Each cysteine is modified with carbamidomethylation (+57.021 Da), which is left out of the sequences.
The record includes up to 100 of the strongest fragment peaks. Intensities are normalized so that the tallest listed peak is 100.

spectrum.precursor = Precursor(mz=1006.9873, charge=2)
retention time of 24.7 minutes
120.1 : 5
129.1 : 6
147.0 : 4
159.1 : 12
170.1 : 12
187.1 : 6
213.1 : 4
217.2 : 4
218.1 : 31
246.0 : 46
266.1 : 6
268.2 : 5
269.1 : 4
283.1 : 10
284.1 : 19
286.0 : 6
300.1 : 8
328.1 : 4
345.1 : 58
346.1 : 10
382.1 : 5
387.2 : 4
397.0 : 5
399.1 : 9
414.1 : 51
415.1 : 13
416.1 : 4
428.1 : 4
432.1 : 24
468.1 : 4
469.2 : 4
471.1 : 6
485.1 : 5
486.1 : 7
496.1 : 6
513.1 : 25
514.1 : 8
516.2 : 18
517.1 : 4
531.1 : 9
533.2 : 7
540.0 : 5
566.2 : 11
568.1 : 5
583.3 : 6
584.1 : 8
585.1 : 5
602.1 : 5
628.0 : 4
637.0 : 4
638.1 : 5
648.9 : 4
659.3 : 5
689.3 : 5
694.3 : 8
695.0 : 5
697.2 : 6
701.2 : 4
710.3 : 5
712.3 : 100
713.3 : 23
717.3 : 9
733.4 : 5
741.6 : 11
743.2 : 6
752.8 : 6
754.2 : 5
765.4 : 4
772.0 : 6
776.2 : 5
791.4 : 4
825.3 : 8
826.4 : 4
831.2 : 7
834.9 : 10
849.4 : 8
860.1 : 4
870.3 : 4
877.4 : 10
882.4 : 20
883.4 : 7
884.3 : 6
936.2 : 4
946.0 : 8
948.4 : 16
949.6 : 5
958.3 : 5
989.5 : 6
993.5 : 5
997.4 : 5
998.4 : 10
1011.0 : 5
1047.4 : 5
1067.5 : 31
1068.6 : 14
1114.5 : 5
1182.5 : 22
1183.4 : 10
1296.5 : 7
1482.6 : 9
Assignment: NMVSVWNN(deam)GQGIPVTMHK
Match confidence: 0.95
Lower-ranked matches: none found
Modified residues: deamidation on N8
Calculated monoisotopic mass: 2011.9608 Da
Error: -0.4 ppm
Intensity explained: 59%
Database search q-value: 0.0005
Protein: DNA topoisomerase 2 (Top2, P15348)
Protein positions: 95-112
Taxon: Drosophila melanogaster
Measured neutral mass: 2011.960 Da
Fragment ions: 712.3 -> y6; 345.1 -> b3; 414.1 -> b4-H2O; 246.0 -> b2; 1067.5 -> y10; 218.1 -> a2; 513.1 -> b5-H2O; 432.1 -> b4; 713.3 -> y6 M+1; 1182.5 -> y11; 882.4 -> y8; 284.1 -> y2; 516.2 -> y4; 1068.6 -> y10 M+1; 159.1 -> imm W; 1183.4 -> y11 M+1; 834.9 -> y15(2+); 531.1 -> b5; 1482.6 -> y13; 717.3 -> b6; 694.3 -> y6-H2O; 831.2 -> b7; 883.4 -> y8 M+1; 1296.5 -> y12; 266.1 -> y2-H2O; 689.3 -> a6; 397.0 -> y3-H2O; 993.5 -> y9-NH3; 328.1 -> b3-NH3; 517.1 -> y4 M+1; 791.4 -> y14(2+); 147.0 -> y1

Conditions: The study's record names Drosophila melanogaster and Homo sapiens. Conditions of this sample: strain: S2. The enzyme used for digestion was trypsin. Acquisition was done on Orbitrap Fusion. MS2 resolution: low (0.5 m/z tolerance).